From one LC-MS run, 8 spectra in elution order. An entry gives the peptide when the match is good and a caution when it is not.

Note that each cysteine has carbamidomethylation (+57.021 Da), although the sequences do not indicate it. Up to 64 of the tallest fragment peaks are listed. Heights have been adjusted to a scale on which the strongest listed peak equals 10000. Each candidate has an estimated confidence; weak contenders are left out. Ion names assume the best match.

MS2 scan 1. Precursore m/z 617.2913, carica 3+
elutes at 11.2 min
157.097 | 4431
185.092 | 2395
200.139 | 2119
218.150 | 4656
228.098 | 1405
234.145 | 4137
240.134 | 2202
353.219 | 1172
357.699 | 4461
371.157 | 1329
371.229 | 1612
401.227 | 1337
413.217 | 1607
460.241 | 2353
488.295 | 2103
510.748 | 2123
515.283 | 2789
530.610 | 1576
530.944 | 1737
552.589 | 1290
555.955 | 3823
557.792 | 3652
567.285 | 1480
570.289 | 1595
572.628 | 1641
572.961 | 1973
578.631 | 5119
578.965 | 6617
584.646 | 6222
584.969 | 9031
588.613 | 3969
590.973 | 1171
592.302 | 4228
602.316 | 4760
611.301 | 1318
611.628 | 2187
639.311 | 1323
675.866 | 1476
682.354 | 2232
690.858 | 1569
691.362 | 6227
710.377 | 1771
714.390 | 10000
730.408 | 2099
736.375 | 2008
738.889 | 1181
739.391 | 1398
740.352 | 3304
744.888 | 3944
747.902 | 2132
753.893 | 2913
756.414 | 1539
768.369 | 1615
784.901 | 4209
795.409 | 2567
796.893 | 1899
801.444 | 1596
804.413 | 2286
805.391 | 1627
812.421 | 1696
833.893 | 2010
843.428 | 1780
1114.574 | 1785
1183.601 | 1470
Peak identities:
ion	m/z
b3-H2O	228.098
y6^2	357.699
y7-H2O^2	413.217
y4	488.295
y11^2	675.866
y12-H3PO4^2	710.377
y6	714.390
y13-H3PO4^2	753.893
y14-H3PO4^2	804.413
y7	843.428
Proposed sequence: GSTSS(+79.97)TRLHEPEKNAR
Certainty: 80%
Other candidates: GSTS(+79.97)STRLHEPEKNAR, 5%; other, 15%

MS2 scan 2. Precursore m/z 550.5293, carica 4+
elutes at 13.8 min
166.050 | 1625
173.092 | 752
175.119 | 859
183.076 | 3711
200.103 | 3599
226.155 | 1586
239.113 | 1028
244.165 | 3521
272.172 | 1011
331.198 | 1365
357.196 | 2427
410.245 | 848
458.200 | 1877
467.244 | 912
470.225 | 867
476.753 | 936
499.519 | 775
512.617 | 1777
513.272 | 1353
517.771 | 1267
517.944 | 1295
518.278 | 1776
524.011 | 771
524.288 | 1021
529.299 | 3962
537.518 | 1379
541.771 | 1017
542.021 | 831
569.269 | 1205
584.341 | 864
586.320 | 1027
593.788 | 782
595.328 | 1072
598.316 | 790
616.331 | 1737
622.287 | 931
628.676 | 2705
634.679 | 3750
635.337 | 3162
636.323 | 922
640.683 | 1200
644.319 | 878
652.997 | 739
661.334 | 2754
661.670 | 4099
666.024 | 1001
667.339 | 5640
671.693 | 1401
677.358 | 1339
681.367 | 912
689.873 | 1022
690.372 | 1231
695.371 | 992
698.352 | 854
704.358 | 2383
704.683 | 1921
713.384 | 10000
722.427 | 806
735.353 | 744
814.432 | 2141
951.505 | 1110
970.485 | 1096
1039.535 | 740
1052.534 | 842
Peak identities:
ion	m/z
b2-NH3	183.076
b2	200.103
y2-H2O	226.155
b3-H2O	239.113
y2	244.165
y3	331.198
y7^2	357.196
y9-H2O^2	467.244
internal-PSPTS	470.225
y10-H2O^2	517.771
y5	529.299
y6-H2O	598.316
y6	616.331
y18^3	667.339
y13^2	689.873
y13^2 13C	690.372
y7-H2O	695.371
y7	713.384
b13-NH3^2	735.353
y8	814.432
y10	1052.534
Proposed sequence: AQGQIRS(+79.97)PTKTHTPSPTSPK
Certainty: 90%
Explained intensity: 45% | Protein's organism: Mus musculus

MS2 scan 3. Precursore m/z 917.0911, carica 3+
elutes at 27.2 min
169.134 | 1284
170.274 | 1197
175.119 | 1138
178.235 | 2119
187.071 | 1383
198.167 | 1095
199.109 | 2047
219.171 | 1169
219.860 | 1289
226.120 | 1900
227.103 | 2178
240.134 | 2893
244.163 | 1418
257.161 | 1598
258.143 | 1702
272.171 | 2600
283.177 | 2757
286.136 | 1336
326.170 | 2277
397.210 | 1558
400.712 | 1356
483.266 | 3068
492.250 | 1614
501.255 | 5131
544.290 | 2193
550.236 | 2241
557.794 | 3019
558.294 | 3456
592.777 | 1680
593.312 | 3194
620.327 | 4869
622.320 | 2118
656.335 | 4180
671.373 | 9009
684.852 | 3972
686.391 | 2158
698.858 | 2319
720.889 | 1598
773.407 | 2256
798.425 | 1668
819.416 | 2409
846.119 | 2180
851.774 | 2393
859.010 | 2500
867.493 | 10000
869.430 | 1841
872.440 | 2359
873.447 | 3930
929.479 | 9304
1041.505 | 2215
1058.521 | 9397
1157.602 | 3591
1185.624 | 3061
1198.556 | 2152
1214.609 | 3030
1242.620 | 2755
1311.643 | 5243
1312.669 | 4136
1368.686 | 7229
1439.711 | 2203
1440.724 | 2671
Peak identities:
ion	m/z
y1	175.119
internal-EG	187.071
internal-AGP	226.120
b3-H2O	240.134
internal-QK	257.161
b3	258.143
y2	272.171
b5-H3PO4	483.266
b10-H3PO4^2	550.236
b6-H3PO4	620.327
y13^2	656.335
y14^2	684.852
y6	686.391
y7-NH3	798.425
y9	929.479
y10-NH3	1041.505
y10	1058.521
y11	1157.602
y12	1214.609
y13	1311.643
y14	1368.686
y15	1439.711
y15 13C	1440.724
Proposed sequence: GSLS(+79.97)RHPSS(+79.97)QLAGPGVEGGEGTQKPR
Certainty: 30%
Other candidates: GSLS(+79.97)RHPS(+79.97)SQLAGPGVEGGEGTQKPR, 30%; GS(+79.97)LSRHPSS(+79.97)QLAGPGVEGGEGTQKPR, 15%; GS(+79.97)LSRHPS(+79.97)SQLAGPGVEGGEGTQKPR, 15%
Protein's organism: Mus musculus

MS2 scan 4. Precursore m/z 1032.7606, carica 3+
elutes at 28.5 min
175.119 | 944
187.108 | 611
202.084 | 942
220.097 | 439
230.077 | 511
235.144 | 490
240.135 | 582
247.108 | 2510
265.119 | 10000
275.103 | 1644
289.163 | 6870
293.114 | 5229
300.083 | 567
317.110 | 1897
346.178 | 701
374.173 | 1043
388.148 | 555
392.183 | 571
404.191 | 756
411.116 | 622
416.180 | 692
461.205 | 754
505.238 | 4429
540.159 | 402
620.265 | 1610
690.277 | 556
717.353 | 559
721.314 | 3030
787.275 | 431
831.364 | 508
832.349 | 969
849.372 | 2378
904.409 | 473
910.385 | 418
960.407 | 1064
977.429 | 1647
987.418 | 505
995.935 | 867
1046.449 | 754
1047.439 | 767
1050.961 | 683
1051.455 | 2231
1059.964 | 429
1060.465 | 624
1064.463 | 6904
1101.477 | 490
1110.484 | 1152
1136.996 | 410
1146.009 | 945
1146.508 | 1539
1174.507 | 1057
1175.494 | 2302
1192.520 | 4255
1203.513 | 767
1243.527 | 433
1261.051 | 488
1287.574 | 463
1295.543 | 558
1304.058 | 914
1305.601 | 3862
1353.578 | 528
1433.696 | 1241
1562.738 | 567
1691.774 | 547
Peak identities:
ion	m/z
y1	175.119
internal-VS	187.108
internal-SN	202.084
internal-ND	230.077
a2	265.119
b2-H2O	275.103
y3	289.163
b2	293.114
internal-SND	317.110
b3-H2O	374.173
internal-SNDA	388.148
b3	392.183
y4	404.191
y8-H2O^2	416.180
b4-H2O	461.205
y5	505.238
y6	620.265
b6-H2O	690.277
y13^2	717.353
y7	721.314
y8-H2O	831.364
y8-NH3	832.349
y8	849.372
y9-NH3	960.407
y9	977.429
y18-H3PO4^2	995.935
y10-H2O	1046.449
y10-NH3	1047.439
y19-H3PO4^2	1059.964
y19-H3PO4^2 13C	1060.465
y10	1064.463
y20-H3PO4^2	1110.484
y21-H3PO4^2	1146.009
y21-H3PO4^2 13C	1146.508
y11-H2O	1174.507
y11-NH3	1175.494
y11	1192.520
y22-H3PO4^2	1203.513
y24-H3PO4^2	1304.058
y12	1305.601
y25-H3PO4^2	1353.578
y13	1433.696
y14	1562.738
y15	1691.774
Proposed sequence: EYVSNDATQS(+79.97)DDEEKLQSQQTDTDGGR
Certainty: 98%
Explained intensity: 85% | Protein's organism: Mus musculus

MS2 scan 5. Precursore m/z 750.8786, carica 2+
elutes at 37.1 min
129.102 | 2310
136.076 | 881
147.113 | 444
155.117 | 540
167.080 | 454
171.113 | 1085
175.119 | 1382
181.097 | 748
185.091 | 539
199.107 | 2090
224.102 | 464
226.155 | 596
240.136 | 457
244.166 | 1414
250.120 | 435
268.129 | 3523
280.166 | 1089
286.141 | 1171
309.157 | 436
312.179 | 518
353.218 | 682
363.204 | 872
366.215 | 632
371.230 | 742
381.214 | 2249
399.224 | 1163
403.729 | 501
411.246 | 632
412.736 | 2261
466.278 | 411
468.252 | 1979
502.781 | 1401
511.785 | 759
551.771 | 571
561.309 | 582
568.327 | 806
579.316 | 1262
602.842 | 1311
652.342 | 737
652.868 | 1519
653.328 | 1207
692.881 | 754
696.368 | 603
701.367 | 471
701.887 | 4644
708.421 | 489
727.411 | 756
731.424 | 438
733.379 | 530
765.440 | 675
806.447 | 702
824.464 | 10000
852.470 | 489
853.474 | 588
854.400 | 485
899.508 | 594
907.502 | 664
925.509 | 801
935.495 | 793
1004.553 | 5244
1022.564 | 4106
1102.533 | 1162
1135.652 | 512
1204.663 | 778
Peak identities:
ion	m/z
y1-H2O	129.102
y1	147.113
internal-PS-H2O	167.080
a2	171.113
b2-H2O	181.097
internal-PS	185.091
b2	199.107
y2-H2O	226.155
y2	244.166
b3-H2O	268.129
b3	286.141
a4	371.230
b4-H2O	381.214
b4	399.224
y7-H2O^2	403.729
y7^2	412.736
y9-H3PO4^2	502.781
y9^2	551.771
b6-H3PO4	579.316
y11-H3PO4^2	602.842
p-H3PO4^2	701.887
y6	727.411
y7-H2O	806.447
y7	824.464
y8-H3PO4	907.502
y9-H3PO4	1004.553
y9	1102.533
y11-H3PO4	1204.663
Proposed sequence: TPSLPT(+79.97)PPTREPK
Certainty: 85%
Other candidates: TPS(+79.97)LPTPPTREPK, 15%
Explained intensity: 63% | Protein's organism: Mus musculus

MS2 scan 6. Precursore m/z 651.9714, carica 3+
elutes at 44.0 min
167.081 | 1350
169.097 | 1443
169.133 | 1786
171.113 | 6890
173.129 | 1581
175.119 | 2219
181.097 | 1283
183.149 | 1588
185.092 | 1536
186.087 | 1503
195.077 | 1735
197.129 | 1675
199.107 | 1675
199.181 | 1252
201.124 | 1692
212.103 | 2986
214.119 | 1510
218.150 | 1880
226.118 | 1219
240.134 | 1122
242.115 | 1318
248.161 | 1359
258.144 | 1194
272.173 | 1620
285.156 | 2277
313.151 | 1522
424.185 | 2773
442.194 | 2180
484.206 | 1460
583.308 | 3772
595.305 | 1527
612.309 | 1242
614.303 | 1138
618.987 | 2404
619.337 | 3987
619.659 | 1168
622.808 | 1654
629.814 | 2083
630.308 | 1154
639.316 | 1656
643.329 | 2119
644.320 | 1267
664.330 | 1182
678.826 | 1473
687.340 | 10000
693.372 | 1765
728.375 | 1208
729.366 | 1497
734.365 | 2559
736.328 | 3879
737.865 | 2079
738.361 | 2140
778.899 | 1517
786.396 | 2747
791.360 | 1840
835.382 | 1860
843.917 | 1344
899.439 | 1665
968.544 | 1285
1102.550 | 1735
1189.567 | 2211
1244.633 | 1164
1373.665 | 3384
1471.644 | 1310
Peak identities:
ion	m/z
b2	171.113
y2-NH3	201.124
y2	218.150
y5-NH3^2	258.144
b3	285.156
internal-NPT	313.151
y6	619.337
y13-H3PO4^2	687.340
y7	734.365
y13^2	736.328
y14-H3PO4^2	737.865
y14-H3PO4^2 13C	738.361
y15-H3PO4^2	786.396
y15^2	835.382
y10-H3PO4	1102.550
y13-H3PO4	1373.665
y13	1471.644
Proposed sequence: AVNPTPSSWS(+79.97)LDSGKEAK
Certainty: 80%
Other candidates: AVNPTPSS(+79.97)WSLDSGKEAK, 15%
Protein's organism: Mus musculus

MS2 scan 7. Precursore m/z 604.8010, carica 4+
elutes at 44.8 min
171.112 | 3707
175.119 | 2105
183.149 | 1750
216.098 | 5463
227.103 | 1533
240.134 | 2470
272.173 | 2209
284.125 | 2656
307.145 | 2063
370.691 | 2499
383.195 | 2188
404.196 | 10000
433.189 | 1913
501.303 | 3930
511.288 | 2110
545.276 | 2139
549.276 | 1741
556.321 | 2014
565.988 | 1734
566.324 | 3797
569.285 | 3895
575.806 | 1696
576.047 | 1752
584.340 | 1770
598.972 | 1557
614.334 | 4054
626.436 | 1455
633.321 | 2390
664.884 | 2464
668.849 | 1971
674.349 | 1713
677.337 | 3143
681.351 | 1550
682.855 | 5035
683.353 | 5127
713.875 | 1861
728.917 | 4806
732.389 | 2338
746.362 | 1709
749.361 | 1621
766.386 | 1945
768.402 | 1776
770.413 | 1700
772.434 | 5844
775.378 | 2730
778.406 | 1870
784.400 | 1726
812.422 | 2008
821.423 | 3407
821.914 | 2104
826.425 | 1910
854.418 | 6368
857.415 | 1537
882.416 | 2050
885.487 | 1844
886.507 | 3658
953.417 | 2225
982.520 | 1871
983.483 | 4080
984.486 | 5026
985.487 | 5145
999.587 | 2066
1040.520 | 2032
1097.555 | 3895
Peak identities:
ion	m/z
internal-PGE	284.125
y2	307.145
internal-PGEV	383.195
y3	404.196
b3	433.189
y5	614.334
b12^2	633.321
y13-H3PO4^2	668.849
b7-CH4SO	677.337
b13^2	682.855
y6-H3PO4	683.353
b14^2	732.389
y7-H3PO4	784.400
a8	826.425
b8	854.418
y8	953.417
b9	982.520
Proposed sequence: M(+15.99)ERPGPGIKPGEVVATS(+79.97)PLPCK
Certainty: 95%
Explained intensity: 32% | Protein's organism: Mus musculus

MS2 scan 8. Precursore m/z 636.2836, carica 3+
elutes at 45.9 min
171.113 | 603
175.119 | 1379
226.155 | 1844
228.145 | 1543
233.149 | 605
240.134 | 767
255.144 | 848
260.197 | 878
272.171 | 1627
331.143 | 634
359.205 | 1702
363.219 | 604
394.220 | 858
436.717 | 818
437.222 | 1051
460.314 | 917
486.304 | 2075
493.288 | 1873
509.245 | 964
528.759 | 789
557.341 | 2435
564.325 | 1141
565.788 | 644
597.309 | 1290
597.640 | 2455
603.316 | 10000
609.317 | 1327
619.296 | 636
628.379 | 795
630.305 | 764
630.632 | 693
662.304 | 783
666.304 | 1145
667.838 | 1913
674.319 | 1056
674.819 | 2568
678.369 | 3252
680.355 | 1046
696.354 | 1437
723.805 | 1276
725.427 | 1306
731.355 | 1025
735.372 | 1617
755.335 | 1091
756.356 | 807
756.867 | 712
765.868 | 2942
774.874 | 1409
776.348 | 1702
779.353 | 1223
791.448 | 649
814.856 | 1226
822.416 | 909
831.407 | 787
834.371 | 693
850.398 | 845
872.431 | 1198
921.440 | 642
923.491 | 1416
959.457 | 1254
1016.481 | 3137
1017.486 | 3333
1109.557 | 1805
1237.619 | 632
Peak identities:
ion	m/z
b2	171.113
y1	175.119
internal-PAA	240.134
y2-NH3	255.144
y2	272.171
b3	331.143
y7^2	363.219
y4	486.304
y5	557.341
y6	628.379
y14-H3PO4^2	667.838
y15-H3PO4^2	696.354
y7	725.427
y9-H3PO4	923.491
y11-H3PO4	1109.557
y13-H3PO4	1237.619
Proposed sequence: GLCSGPGAGEES(+79.97)PAATLPR
Certainty: 99%
Explained intensity: 22% | Protein's organism: Mus musculus

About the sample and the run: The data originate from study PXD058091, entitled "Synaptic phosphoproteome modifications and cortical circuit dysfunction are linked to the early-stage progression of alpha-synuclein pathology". The sample was prepared from Mus musculus. Conditions of this sample: strain: C57; material: sensorimotor cortex homogenate; treatment: monomeric alpha-synuclein (control); time: 3 months post-injection; extract: phosphopeptide enrichment (PolyMAC). The protein sample was treated with trypsin for digestion. Precursors were fragmented using HCD; instrument: Orbitrap Fusion Lumos.